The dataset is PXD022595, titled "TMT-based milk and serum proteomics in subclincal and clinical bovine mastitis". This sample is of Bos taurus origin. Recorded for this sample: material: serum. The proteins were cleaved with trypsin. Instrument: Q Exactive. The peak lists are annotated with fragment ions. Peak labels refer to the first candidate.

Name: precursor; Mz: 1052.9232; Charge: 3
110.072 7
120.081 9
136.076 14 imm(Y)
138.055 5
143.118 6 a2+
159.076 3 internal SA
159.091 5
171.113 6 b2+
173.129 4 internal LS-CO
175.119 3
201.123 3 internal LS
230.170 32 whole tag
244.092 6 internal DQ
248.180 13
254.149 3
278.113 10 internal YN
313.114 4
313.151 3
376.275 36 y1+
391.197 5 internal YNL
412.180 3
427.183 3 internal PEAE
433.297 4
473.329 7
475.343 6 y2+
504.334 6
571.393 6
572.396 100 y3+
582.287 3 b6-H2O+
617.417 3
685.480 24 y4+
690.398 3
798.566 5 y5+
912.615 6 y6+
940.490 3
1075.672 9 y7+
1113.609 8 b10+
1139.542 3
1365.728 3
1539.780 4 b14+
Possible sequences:
1. AVDQSVLLMRPEAELSAATVYNLLPVK[TMT6plex] (90%)
Modifications: a TMT 6/10/11-plex tag on K27
Chemical formula: C139[13C]4H239N34[15N]O42S
Calculated monoisotopic mass: 3155.7467 Da
Mass error: +0.3 ppm
Explained intensity: 76%
Cleavages seen: 10 of 26
From protein: Alpha-2-macroglobulin (A2M, Q7SIH1)
Protein positions: 599-625
Taxon: Bos taurus